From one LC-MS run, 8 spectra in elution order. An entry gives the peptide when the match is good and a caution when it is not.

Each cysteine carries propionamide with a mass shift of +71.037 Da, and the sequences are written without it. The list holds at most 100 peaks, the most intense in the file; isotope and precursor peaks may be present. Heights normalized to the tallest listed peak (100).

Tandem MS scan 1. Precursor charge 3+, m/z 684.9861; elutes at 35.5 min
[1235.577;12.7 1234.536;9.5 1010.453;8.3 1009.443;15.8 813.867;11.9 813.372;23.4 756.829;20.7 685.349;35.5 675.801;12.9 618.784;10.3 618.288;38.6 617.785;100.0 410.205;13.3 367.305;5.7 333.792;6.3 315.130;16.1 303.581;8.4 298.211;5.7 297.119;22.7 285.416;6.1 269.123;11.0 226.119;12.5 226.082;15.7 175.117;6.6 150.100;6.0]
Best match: ENALLYDPQSS[+27.9949]SSSNKER
Confidence: 0.05
Lower-ranked matches: ENALLYDPQSSS[+27.9949]SSNKER, probability 0.05; ENALLYDPQSSSS[+27.9949]SNKER, probability 0.05; ENALLYDPQSSSSS[+27.9949]NKER, probability 0.05
Assigned peaks for the leading candidate: 175.117 y1, 226.082 b2-18, 226.119 internal PQ, 297.119 b3-18, 298.211 internal ALL, 315.130 b3, 410.205 b4-18, 617.785 y11^2, 618.288 y11^2 iso1, 618.784 y11^2 iso2, 756.829 y13^2, 813.372 y14^2, 813.867 y14^2 iso1, 1009.443 y9, 1010.453 y9 iso1

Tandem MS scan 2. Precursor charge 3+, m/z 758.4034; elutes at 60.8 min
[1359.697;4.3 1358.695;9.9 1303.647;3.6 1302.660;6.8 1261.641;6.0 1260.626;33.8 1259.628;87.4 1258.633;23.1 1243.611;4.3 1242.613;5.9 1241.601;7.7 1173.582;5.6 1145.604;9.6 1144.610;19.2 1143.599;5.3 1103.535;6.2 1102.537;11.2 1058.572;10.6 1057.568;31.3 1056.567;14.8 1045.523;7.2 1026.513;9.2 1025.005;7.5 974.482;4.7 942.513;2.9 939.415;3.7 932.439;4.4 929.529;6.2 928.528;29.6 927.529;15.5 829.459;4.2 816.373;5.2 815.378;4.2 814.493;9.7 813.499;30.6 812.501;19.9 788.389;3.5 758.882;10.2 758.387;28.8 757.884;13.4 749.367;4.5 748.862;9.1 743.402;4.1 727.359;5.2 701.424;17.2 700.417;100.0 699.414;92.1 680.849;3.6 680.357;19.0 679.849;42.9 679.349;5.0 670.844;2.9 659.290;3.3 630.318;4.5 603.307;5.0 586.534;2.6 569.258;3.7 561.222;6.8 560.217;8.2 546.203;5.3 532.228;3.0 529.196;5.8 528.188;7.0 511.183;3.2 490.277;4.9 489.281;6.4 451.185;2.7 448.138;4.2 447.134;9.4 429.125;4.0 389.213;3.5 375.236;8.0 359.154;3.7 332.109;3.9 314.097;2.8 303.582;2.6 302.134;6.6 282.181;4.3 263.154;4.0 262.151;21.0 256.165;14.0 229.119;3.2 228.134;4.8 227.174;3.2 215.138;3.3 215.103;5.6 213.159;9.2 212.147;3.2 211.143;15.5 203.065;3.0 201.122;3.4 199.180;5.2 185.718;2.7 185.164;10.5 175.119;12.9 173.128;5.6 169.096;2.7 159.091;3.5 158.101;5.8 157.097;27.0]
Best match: no peptide assigned

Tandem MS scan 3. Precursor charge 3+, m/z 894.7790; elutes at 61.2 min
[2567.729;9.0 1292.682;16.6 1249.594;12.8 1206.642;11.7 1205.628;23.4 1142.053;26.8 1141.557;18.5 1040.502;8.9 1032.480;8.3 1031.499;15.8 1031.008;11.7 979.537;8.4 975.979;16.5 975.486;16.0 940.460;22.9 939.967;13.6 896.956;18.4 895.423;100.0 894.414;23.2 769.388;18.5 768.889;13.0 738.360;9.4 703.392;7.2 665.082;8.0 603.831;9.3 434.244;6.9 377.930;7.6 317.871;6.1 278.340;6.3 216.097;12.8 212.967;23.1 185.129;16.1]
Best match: ALSQGFQASWNQASPEIKELYGEK selected as M+1
Confidence: 0.85
Matched intensity: 33% | Species: Bos taurus
Assigned peaks: 185.129 b2, 216.097 internal SQ, 738.360 y6, 939.967 y16^2, 975.486 y17^2, 979.537 y8, 1031.008 y18-17^2, 1141.557 y20^2, 1142.053 y20^2 iso1, 1205.628 y10, 1292.682 y11

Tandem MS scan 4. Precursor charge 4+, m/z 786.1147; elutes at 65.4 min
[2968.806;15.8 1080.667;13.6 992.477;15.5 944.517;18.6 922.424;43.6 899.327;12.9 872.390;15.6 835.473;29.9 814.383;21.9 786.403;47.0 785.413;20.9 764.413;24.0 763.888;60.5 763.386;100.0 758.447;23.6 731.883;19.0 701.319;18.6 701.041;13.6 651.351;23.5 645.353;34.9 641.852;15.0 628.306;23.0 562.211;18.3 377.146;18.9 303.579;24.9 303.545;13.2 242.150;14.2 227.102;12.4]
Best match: VAAPEGYDCYFDNVGGEFSNVAITQM[+15.9949]KK selected as M+1
Confidence: 0.60
Assigned peaks: 242.150 b3, 377.146 internal FDN, 641.852 y11^2, 651.351 y5, 763.386 y14^2, 763.888 y14^2 iso1, 835.473 y7, 992.477 y18-17^2

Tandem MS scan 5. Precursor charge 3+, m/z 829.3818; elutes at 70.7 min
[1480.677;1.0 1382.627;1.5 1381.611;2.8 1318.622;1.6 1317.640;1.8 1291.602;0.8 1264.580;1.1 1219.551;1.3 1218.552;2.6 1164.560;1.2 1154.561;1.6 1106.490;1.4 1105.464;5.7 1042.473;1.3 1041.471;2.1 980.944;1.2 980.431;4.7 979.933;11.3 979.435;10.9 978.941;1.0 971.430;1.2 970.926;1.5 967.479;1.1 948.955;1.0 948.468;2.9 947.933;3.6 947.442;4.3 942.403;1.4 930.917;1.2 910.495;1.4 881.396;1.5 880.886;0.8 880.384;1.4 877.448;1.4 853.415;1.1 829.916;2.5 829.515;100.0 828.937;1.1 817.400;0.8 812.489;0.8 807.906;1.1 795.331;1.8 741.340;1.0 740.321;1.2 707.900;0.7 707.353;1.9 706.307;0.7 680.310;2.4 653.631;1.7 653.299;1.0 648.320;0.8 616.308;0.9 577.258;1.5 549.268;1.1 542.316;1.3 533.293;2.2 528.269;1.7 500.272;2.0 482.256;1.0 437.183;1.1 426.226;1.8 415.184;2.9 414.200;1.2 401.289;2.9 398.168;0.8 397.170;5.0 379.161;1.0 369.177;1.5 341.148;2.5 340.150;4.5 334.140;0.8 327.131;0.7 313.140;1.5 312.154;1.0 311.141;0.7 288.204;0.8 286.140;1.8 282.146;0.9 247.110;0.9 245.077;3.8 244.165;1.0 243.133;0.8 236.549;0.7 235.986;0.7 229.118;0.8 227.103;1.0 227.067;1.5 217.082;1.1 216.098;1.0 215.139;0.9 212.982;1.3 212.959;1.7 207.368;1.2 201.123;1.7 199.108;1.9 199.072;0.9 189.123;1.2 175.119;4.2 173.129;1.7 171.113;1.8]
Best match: EDLGLPTTNYYIYFDKDM[+15.9949]DR selected as M+1
Confidence: 0.99
Matched intensity: 34% | Species: Bos taurus
Assigned peaks: 175.119 y1, 217.082 a2, 227.067 b2-18, 245.077 b2, 286.140 internal DLG, 340.150 b3-18, 379.161 internal TNY, 397.170 b4-18, 398.168 y6^2, 414.200 internal PTTN, 415.184 b4, 437.183 y3, 500.272 a5, 528.269 b5, 616.308 y5-64, 680.310 y5, 795.331 y6, 880.384 y13^2, 880.886 y13^2 iso1, 930.917 y14^2, 942.403 y7, 947.442 y15-64^2, 967.479 b16^2, 970.926 y15-17^2, 971.430 y15-17^2 iso1, 979.435 y15^2, 979.933 y15^2 iso1, 980.431 y15^2 iso2, 1041.471 y8-64, 1042.473 y8-64 iso1, 1105.464 y8, 1218.552 y9, 1219.551 y9 iso1, 1381.611 y10, 1480.677 y11-64

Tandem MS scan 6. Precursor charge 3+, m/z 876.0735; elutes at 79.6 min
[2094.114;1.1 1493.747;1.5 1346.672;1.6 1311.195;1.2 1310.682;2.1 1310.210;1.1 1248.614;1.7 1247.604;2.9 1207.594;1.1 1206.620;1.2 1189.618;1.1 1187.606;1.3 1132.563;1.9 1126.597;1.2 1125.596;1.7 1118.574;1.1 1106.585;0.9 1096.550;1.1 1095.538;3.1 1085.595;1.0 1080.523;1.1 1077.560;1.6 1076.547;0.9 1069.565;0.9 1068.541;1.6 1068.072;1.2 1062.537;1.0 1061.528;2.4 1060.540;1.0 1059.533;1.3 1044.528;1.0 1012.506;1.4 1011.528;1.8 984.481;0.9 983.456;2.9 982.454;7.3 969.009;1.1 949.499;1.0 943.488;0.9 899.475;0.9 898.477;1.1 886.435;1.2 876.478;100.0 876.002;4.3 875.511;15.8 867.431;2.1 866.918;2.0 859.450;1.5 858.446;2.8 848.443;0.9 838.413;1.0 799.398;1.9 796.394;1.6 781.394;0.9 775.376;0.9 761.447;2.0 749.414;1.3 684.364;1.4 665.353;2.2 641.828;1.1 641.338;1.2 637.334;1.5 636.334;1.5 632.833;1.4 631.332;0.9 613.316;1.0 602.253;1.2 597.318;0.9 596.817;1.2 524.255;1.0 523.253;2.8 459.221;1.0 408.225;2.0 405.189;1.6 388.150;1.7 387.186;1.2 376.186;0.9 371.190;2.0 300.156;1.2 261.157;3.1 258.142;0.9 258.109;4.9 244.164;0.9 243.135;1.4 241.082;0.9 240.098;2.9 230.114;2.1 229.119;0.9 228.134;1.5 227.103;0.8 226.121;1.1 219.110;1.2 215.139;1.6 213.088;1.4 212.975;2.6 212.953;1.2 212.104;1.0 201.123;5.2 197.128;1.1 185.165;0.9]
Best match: QELIECVANSDEQLGEMFLEEK selected as M+1
Confidence: 0.85
Matched intensity: 16% | Species: Bos taurus
Assigned peaks: 230.114 a2, 240.098 b2-18, 241.082 b2-17, 258.109 b2, 258.142 y2-18, 300.156 internal LGE, 371.190 b3, 387.186 y3-18, 388.150 internal ANSD, 613.316 b5, 665.353 y5, 796.394 y6, 858.446 a7, 859.450 a7 iso1, 886.435 b7, 982.454 y8, 983.456 y8 iso1, 1095.538 y9, 1096.550 y9 iso1

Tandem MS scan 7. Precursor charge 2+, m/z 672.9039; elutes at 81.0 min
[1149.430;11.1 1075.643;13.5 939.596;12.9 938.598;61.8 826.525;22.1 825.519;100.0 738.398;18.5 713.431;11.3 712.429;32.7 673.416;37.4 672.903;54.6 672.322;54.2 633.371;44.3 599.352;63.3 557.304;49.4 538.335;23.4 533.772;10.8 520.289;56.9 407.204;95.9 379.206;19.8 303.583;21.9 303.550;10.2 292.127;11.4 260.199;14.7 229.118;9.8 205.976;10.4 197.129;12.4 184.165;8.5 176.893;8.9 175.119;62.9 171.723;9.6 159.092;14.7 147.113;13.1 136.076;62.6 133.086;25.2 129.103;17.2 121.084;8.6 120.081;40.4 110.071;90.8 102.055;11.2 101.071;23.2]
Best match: [+27.9949]-LQHLLLPVLDR
Confidence: 0.85
Matched intensity: 62% | Species: Bos taurus
Assigned peaks: 101.071 Imm-Q, 110.071 Imm-H, 175.119 y1, 197.129 internal PV, 229.118 internal LD, 379.206 a3, 407.204 b3, 520.289 b4, 538.335 y9^2, 599.352 y5, 633.371 b5, 672.903 precursor^2, 712.429 y6, 713.431 y6 iso1, 825.519 y7, 826.525 y7 iso1, 938.598 y8, 939.596 y8 iso1

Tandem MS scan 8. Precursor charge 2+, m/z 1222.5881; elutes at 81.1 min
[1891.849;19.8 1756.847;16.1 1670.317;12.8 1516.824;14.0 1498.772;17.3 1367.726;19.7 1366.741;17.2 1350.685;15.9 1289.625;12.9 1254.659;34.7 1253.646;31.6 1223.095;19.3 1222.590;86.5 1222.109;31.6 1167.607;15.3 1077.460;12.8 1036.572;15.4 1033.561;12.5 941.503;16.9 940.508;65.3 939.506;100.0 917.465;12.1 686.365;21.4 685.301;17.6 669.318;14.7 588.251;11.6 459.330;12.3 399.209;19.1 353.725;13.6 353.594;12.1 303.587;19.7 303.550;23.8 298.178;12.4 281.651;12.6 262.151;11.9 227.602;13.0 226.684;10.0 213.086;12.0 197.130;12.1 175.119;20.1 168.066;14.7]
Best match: ETIEDVEEMLSN[+0.9840]LPGVTSVHSR selected as M+1
Confidence: 0.90
Matched intensity: 45% | Species: Bos taurus
Assigned peaks: 175.119 y1, 213.086 b2-18, 262.151 y2, 399.209 y3, 588.251 b5, 669.318 b6-18, 686.365 y6, 939.506 y9, 940.508 y9 iso1, 1167.607 y11, 1254.659 y12, 1350.685 y13-17, 1367.726 y13, 1498.772 y14, 1756.847 y16

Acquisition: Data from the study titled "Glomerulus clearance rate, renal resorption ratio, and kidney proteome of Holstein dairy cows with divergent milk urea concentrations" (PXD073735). The sample was obtained from Bos taurus. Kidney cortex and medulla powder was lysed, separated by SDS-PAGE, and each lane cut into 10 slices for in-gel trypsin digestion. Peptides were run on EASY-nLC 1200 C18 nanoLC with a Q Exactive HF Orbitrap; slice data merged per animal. Sample conditions: strain: German Holstein; material: kidney cortex and medulla; medium: total mixed ration, 15% crude protein. Peptides were generated by digestion with trypsin. MS instrument: Q Exactive HF.